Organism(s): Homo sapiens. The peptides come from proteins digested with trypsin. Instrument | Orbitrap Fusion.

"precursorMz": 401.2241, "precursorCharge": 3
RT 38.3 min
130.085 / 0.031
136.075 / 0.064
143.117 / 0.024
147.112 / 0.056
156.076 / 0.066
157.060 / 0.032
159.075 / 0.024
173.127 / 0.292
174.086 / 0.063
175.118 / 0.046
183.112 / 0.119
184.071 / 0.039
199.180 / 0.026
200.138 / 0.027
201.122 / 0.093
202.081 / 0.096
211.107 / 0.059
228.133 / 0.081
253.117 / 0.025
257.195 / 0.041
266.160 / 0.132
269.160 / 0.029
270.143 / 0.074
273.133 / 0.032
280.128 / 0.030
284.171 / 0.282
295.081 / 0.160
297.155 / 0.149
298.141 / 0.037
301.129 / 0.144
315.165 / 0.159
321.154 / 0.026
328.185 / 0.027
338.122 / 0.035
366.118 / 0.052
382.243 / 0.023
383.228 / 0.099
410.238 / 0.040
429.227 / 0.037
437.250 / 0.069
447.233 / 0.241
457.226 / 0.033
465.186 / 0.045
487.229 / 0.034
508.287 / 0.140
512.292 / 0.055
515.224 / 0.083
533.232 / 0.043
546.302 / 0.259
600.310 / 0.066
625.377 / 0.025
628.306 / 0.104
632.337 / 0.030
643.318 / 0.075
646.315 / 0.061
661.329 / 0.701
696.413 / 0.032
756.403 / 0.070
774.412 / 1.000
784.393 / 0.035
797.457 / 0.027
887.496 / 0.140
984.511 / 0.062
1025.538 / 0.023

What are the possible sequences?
{"LNSIIDVYHK": "99%"}

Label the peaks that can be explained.
130.085: y1-17
136.075: imm Y
147.112: y1
173.127: int SI-28
174.086: int NS-28
183.112: int SI-18
184.071: int NS-18
200.138: a2
201.122: int SI
202.081: int NS
211.107: b2-17
228.133: b2
266.160: y2-18
273.133: int YH-28
284.171: y2
297.155: b3-18
298.141: b3-17
301.129: int YH
315.165: b3
328.185: int IDV
410.238: b4-18
447.233: y3
515.224: int DVYH
546.302: y4
643.318: y5-18
661.329: y5
756.403: y6-18
774.412: y6
887.496: y7